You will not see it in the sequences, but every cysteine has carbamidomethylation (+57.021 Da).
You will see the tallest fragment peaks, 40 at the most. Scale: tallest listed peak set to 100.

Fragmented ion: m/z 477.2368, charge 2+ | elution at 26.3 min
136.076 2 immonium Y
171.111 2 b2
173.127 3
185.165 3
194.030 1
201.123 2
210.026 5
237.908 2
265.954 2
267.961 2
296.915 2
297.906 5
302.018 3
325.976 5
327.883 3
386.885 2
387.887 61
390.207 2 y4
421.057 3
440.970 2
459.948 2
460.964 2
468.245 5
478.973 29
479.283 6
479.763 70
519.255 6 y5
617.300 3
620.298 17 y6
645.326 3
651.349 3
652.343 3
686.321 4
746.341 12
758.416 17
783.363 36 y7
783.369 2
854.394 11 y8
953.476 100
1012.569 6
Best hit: VAYTEGSAR
Assignment confidence: high, 99%
Could also be: n/a
Mods: none
Elemental formula: C40H64N12O15
Share of listed intensity explained: 17%
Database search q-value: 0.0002
Protein match: Elongation factor P (efp, C3K6L0)
Residues: 135-143
Taxon: Pseudomonas fluorescens
Neutral mass: 952.459 Da

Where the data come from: Organism(s): Pseudomonas fluorescens. Recorded for this sample: material: cells; medium: BHI broth; time: 24 h growth; extract: whole-cell lysate, tryptic digest. The proteins had been digested by trypsin. Spectrometer: TripleTOF 6600.